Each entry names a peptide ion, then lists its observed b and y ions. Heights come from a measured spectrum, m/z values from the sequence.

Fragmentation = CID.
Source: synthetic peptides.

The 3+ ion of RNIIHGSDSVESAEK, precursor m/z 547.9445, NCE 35
- 174.100:1 (y3 2+)
- 249.163:1 (b4 2+)
- 271.151:2 (b2)
- 276.155:4 (y2)
- 282.137:1 (y5 2+)
- 317.693:54 (b5 2+)
- 346.204:22 (b6 2+)
- 347.193:5 (y3)
- 384.235:15 (b3)
- 389.720:19 (b7 2+)
- 432.701:1 (y8 2+)
- 434.225:22 (y4)
- 447.233:38 (b8 2+)
- 490.749:21 (b9 2+)
- 497.319:100 (b4)
- 504.728:4 (y10 2+)
- 540.283:2 (b10 2+)
- 563.267:15 (y5)
- 573.257:31 (y11 2+)
- 604.805:23 (b11 2+)
- 629.799:4 (y12 2+)
- 634.378:25 (b5)
- 648.321:8 (b12 2+)
- 662.336:13 (y6)
- 683.839:10 (b13 2+)
- 686.341:2 (y13 2+)
- 691.400:4 (b6)
- 743.363:2 (y14 2+)
- 748.360:31 (b14 2+)
- 749.368:35 (y7)
- 778.432:1 (b7)
- 864.395:17 (y8)
- 893.459:2 (b8)
- 951.427:14 (y9)
- 980.491:1 (b9)
- 1008.448:46 (y10)
- 1079.559:2 (b10)
- 1145.507:3 (y11)
- 1208.602:1 (b11)
- 1258.591:1 (y12)
- 1295.634:1 (b12)
- 1366.671:1 (b13)

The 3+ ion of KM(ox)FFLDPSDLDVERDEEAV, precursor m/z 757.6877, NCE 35
- 276.138:1 (b2)
- 318.166:1 (y3)
- 342.183:1 (b5 2+)
- 423.206:1 (b3)
- 424.193:1 (y7 2+)
- 447.209:1 (y4)
- 448.223:1 (b7 2+)
- 491.739:1 (b8 2+)
- 531.241:1 (y9 2+)
- 549.252:1 (b9 2+)
- 562.235:1 (y5)
- 570.274:1 (b4)
- 587.783:1 (y10 2+)
- 605.794:4 (b10 2+)
- 645.296:1 (y11 2+)
- 663.308:7 (b11 2+)
- 683.359:3 (b5)
- 688.812:4 (y12 2+)
- 712.842:17 (b12 2+)
- 737.339:3 (y13 2+)
- 777.363:5 (b13 2+)
- 794.852:1 (y14 2+)
- 798.385:5 (b6)
- 847.379:3 (y7)
- 851.394:1 (y15 2+)
- 855.414:9 (b14 2+)
- 895.438:1 (b7)
- 912.927:3 (b15 2+)
- 924.929:1 (y16 2+)
- 946.448:2 (y8)
- 977.449:22 (b16 2+)
- 982.470:1 (b8)
- 998.463:1 (y17 2+)
- 1041.970:100 (b17 2+)
- 1061.475:1 (y9)
- 1077.488:76 (b18 2+)
- 1097.497:1 (b9)
- 1174.559:1 (y10)
- 1210.581:1 (b10)
- 1289.586:1 (y11)
- 1325.608:1 (b11)
- 1376.618:1 (y12)
- 1553.719:1 (b13)

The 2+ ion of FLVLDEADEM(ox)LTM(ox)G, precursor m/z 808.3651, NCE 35
- 261.160:17 (b2)
- 324.122:37 (y3)
- 360.228:31 (b3)
- 437.206:25 (y4)
- 473.312:22 (b4)
- 584.242:39 (y5)
- 588.339:27 (b5)
- 713.284:29 (y6)
- 717.382:42 (b6)
- 788.419:65 (b7)
- 828.311:38 (y7)
- 899.349:52 (y8)
- 903.446:44 (b8)
- 1028.391:26 (y9)
- 1032.488:49 (b9)
- 1143.418:55 (y10)
- 1179.524:50 (b10)
- 1256.502:55 (y11)
- 1292.608:100 (b11)
- 1355.571:4 (y12)
- 1393.656:78 (b12)
- 1468.655:1 (y13)

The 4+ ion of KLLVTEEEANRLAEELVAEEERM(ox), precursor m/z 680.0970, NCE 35
- 226.102:1 (y3 2+)
- 242.186:1 (b2)
- 278.197:1 (b5 2+)
- 290.623:1 (y4 2+)
- 322.154:5 (y2)
- 355.145:2 (y5 2+)
- 355.270:2 (b3)
- 390.663:10 (y6 2+)
- 407.239:1 (b7 2+)
- 440.197:4 (y7 2+)
- 451.197:15 (y3)
- 454.339:1 (b4)
- 466.265:1 (b12 3+)
- 471.761:1 (b8 2+)
- 489.944:1 (b13 3+)
- 496.740:1 (y8 2+)
- 507.279:1 (b9 2+)
- 530.931:1 (y13 3+)
- 532.958:2 (b14 3+)
- 555.386:1 (b5)
- 561.261:1 (y9 2+)
- 564.301:1 (b10 2+)
- 575.972:16 (b15 3+)
- 580.240:24 (y4)
- 592.625:2 (y15 3+)
- 613.667:15 (b16 3+)
- 625.782:1 (y10 2+)
- 635.639:1 (y16 3+)
- 642.351:2 (b11 2+)
- 646.690:88 (b17 3+)
- 661.301:3 (y11 2+)
- 670.369:15 (b18 3+)
- 684.429:1 (b6)
- 698.893:3 (b12 2+)
- 709.282:34 (y5)
- 713.383:8 (b19 3+)
- 721.667:1 (y18 3+)
- 734.412:7 (b13 2+)
- 755.350:1 (y19 3+)
- 756.397:10 (b20 3+)
- 780.319:40 (y6)
- 788.373:1 (y20 3+)
- 798.933:8 (b14 2+)
- 799.411:8 (b21 3+)
- 813.472:1 (b7)
- 826.067:1 (y21 3+)
- 851.445:86 (b22 3+)
- 863.455:65 (b15 2+)
- 863.762:65 (y22 3+)
- 879.388:9 (y7)
- 888.433:5 (y15 2+)
- 919.997:100 (b16 2+)
- 942.514:1 (b8)
- 952.955:1 (y16 2+)
- 969.531:60 (b17 2+)
- 992.472:1 (y8)
- 1005.049:21 (b18 2+)
- 1013.551:1 (b9)
- 1017.476:1 (y17 2+)
- 1069.571:6 (b19 2+)
- 1121.514:1 (y9)
- 1132.521:1 (y19 2+)
- 1134.092:1 (b20 2+)
- 1198.613:1 (b21 2+)
- 1250.557:1 (y10)
- 1283.695:1 (b11)
- 1467.817:1 (b13)

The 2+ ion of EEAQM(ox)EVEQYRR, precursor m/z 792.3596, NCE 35
- 259.092:1 (b2)
- 330.130:1 (b3)
- 331.220:1 (y2)
- 425.730:1 (y6 2+)
- 458.188:1 (b4)
- 490.251:1 (y7 2+)
- 494.283:1 (y3)
- 605.224:4 (b5)
- 622.342:9 (y4)
- 627.798:2 (y9 2+)
- 663.317:32 (y10 2+)
- 705.304:1 (b11 2+)
- 727.838:9 (y11 2+)
- 734.266:6 (b6)
- 751.385:100 (y5)
- 833.335:3 (b7)
- 850.453:5 (y6)
- 962.377:5 (b8)
- 979.496:1 (y7)
- 1090.436:1 (b9)
- 1126.531:1 (y8)
- 1253.499:1 (b10)
- 1254.590:1 (y9)
- 1409.600:3 (b11)

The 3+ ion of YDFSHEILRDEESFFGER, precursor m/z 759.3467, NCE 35
- 279.098:9 (b2)
- 304.162:1 (y2)
- 328.164:1 (y5 2+)
- 361.183:5 (y3)
- 390.153:1 (b6 2+)
- 426.166:4 (b3)
- 436.201:2 (y7 2+)
- 503.237:3 (b8 2+)
- 508.251:15 (y4)
- 513.198:4 (b4)
- 558.236:2 (y9 2+)
- 581.288:10 (b9 2+)
- 636.286:37 (y10 2+)
- 638.801:27 (b10 2+)
- 650.257:12 (b5)
- 655.320:17 (y5)
- 692.828:25 (y11 2+)
- 703.323:20 (b11 2+)
- 742.352:47 (y6)
- 749.370:39 (y12 2+)
- 767.844:4 (b12 2+)
- 779.299:12 (b6)
- 811.360:13 (b13 2+)
- 813.892:46 (y13 2+)
- 871.394:23 (y7)
- 882.421:100 (y14 2+)
- 884.894:7 (b14 2+)
- 892.384:10 (b7)
- 925.937:99 (y15 2+)
- 958.429:11 (b15 2+)
- 986.939:3 (b16 2+)
- 999.471:94 (y16 2+)
- 1000.437:43 (y8)
- 1005.468:8 (b8)
- 1051.461:14 (b17 2+)
- 1056.985:13 (y17 2+)
- 1115.464:10 (y9)
- 1161.569:3 (b9)
- 1271.565:1 (y10)
- 1276.596:2 (b10)
- 1384.649:1 (y11)
- 1405.638:1 (b11)

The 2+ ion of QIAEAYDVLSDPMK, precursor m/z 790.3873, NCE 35
- 242.150:6 (b2)
- 278.153:2 (y2)
- 313.187:9 (b3)
- 375.206:48 (y3)
- 395.212:1 (y7 2+)
- 442.230:7 (b4)
- 490.233:40 (y4)
- 513.267:10 (b5)
- 534.258:3 (y9 2+)
- 569.776:3 (y10 2+)
- 577.265:67 (y5)
- 634.297:8 (y11 2+)
- 669.816:14 (y12 2+)
- 676.330:15 (b6)
- 690.349:68 (y6)
- 726.358:17 (y13 2+)
- 789.417:1 (y7)
- 890.425:12 (b8)
- 904.444:79 (y8)
- 1003.509:18 (b9)
- 1067.508:100 (y9)
- 1090.542:17 (b10)
- 1138.545:76 (y10)
- 1205.568:14 (b11)
- 1267.588:27 (y11)
- 1302.621:1 (b12)
- 1338.625:69 (y12)
- 1433.662:6 (b13)
- 1451.709:2 (y13)

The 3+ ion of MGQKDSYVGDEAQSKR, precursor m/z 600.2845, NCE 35
- 175.119:5 (y1)
- 189.069:2 (b2)
- 195.627:1 (y3 2+)
- 223.115:2 (b4 2+)
- 259.656:1 (y4 2+)
- 295.174:19 (y5 2+)
- 303.214:6 (y2)
- 317.128:10 (b3)
- 324.145:1 (b6 2+)
- 359.696:31 (y6 2+)
- 390.246:31 (y3)
- 405.676:4 (b7 2+)
- 417.209:1 (y7 2+)
- 445.720:54 (y8 2+)
- 455.210:4 (b8 2+)
- 483.721:3 (b9 2+)
- 495.254:39 (y9 2+)
- 518.305:45 (y4)
- 541.235:13 (b10 2+)
- 560.250:11 (b5)
- 576.786:5 (y10 2+)
- 589.342:37 (y5)
- 605.756:4 (b11 2+)
- 620.302:22 (y11 2+)
- 641.274:4 (b12 2+)
- 647.282:6 (b6)
- 677.815:99 (y12 2+)
- 705.304:3 (b13 2+)
- 718.384:29 (y6)
- 741.863:96 (y13 2+)
- 748.820:2 (b14 2+)
- 805.892:14 (y14 2+)
- 810.345:51 (b7)
- 833.411:19 (y7)
- 834.403:93 (y15 2+)
- 890.433:100 (y8)
- 909.413:29 (b8)
- 966.435:7 (b9)
- 989.501:10 (y9)
- 1081.462:20 (b10)
- 1152.564:1 (y10)
- 1210.505:6 (b11)
- 1239.596:2 (y11)
- 1281.542:2 (b12)
- 1354.623:1 (y12)
- 1409.600:1 (b13)
- 1482.718:1 (y13)
- 1496.632:1 (b14)

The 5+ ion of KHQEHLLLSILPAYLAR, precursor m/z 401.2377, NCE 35
- 132.078:4 (b3 3+)
- 175.092:19 (b4 3+)
- 175.119:19 (y1)
- 180.124:9 (y3 2+)
- 220.779:1 (b5 3+)
- 246.156:48 (y2)
- 258.473:2 (b6 3+)
- 261.655:33 (y4 2+)
- 262.135:11 (b4 2+)
- 266.161:2 (b2)
- 296.168:6 (b7 3+)
- 297.174:2 (y5 2+)
- 333.863:7 (b8 3+)
- 345.700:100 (y6 2+)
- 359.240:62 (y3)
- 362.873:7 (b9 3+)
- 387.206:13 (b6 2+)
- 400.568:1 (b10 3+)
- 438.263:73 (b11 3+)
- 443.748:17 (b7 2+)
- 458.784:2 (y8 2+)
- 493.973:2 (y13 3+)
- 494.293:59 (b13 3+)
- 500.290:9 (b8 2+)
- 502.300:7 (y9 2+)
- 522.303:59 (y4)
- 523.262:19 (b4)
- 536.987:3 (y14 3+)
- 543.806:36 (b9 2+)
- 548.647:28 (b14 3+)
- 579.673:1 (y15 3+)
- 586.342:5 (b15 3+)
- 593.341:21 (y5)
- 600.348:81 (b10 2+)
- 610.021:1 (b16 3+)
- 615.384:1 (y11 2+)
- 656.890:85 (b11 2+)
- 660.321:1 (b5)
- 690.393:23 (y6)
- 705.417:1 (b12 2+)
- 740.935:36 (b13 2+)
- 773.405:1 (b6)
- 803.477:1 (y7)
- 804.977:1 (y14 2+)
- 916.561:1 (y8)

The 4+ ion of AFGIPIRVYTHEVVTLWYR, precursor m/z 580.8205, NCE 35
- 175.119:5 (y1)
- 219.113:64 (b2)
- 276.134:26 (b3)
- 319.176:8 (y4 2+)
- 338.182:13 (y2)
- 378.232:5 (b7 2+)
- 389.218:35 (b4)
- 401.549:4 (y9 3+)
- 419.235:6 (y6 2+)
- 419.236:6 (b11 3+)
- 435.231:14 (y10 3+)
- 462.251:9 (b12 3+)
- 486.271:16 (b5)
- 489.586:15 (y11 3+)
- 495.273:16 (b13 3+)
- 509.298:18 (b9 2+)
- 522.609:16 (y12 3+)
- 524.262:59 (y3)
- 528.296:14 (b14 3+)
- 533.290:16 (y8 2+)
- 559.821:100 (b10 2+)
- 561.979:70 (b15 3+)
- 574.642:15 (y13 3+)
- 599.355:7 (b6)
- 599.673:7 (b16 3+)
- 612.337:13 (y14 3+)
- 628.351:15 (b11 2+)
- 637.346:20 (y4)
- 652.343:14 (y10 2+)
- 661.700:21 (b17 3+)
- 682.383:54 (y16 3+)
- 692.872:13 (b12 2+)
- 733.875:26 (y11 2+)
- 738.393:24 (y5)
- 742.406:22 (b13 2+)
- 750.413:55 (y18 3+)
- 755.456:16 (b7)
- 783.409:10 (y12 2+)
- 791.941:7 (b14 2+)
- 837.462:19 (y6)
- 842.464:21 (b15 2+)
- 854.525:2 (b8)
- 861.460:6 (y13 2+)
- 899.007:4 (b16 2+)
- 936.530:8 (y7)
- 966.528:8 (y15 2+)
- 1017.588:1 (b9)
- 1051.581:1 (y17 2+)
- 1065.573:6 (y8)
- 1073.578:2 (b18 2+)
- 1118.636:1 (b10)
- 1202.632:1 (y9)
- 1303.679:1 (y10)

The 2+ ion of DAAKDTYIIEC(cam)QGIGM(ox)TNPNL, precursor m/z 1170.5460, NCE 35
- 343.198:12 (y3)
- 386.203:2 (b4)
- 457.241:6 (y4)
- 501.230:6 (b5)
- 558.288:5 (y5)
- 602.278:6 (b6)
- 733.335:5 (b13 2+)
- 762.345:43 (y7)
- 765.341:28 (b7)
- 875.429:13 (y8)
- 878.425:63 (b8)
- 891.906:13 (b16 2+)
- 932.451:28 (y9)
- 942.429:11 (b17 2+)
- 991.509:100 (b9)
- 999.451:22 (b18 2+)
- 1047.977:28 (b19 2+)
- 1060.509:44 (y10)
- 1104.999:61 (b20 2+)
- 1120.552:60 (b10)
- 1220.540:58 (y11)
- 1280.583:13 (b11)
- 1349.582:71 (y12)
- 1408.641:18 (b12)
- 1462.667:42 (y13)
- 1465.663:12 (b13)
- 1575.750:15 (y14)
- 1578.747:41 (b14)
- 1635.768:3 (b15)
- 1738.814:3 (y15)
- 1782.804:1 (b16)
- 1839.862:7 (y16)
- 1883.851:2 (b17)
- 1997.894:14 (b18)

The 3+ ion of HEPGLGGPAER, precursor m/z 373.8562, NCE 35
- 134.058:1 (b2 2+)
- 175.119:7 (y1)
- 188.103:1 (y3 2+)
- 211.095:1 (b4 2+)
- 236.629:100 (y4 2+)
- 265.140:34 (y5 2+)
- 267.637:15 (b5 2+)
- 293.651:80 (y6 2+)
- 296.148:58 (b6 2+)
- 304.162:5 (y2)
- 324.659:88 (b7 2+)
- 350.193:4 (y7 2+)
- 408.704:3 (b9 2+)
- 421.183:27 (b4)
- 472.251:68 (y4)
- 473.225:19 (b10 2+)
- 491.751:1 (y10 2+)
- 529.273:13 (y5)
- 534.267:49 (b5)
- 586.294:28 (y6)
- 591.289:16 (b6)
- 648.310:29 (b7)
- 699.378:1 (y7)
- 745.363:1 (b8)
- 756.400:1 (y8)
- 816.400:1 (b9)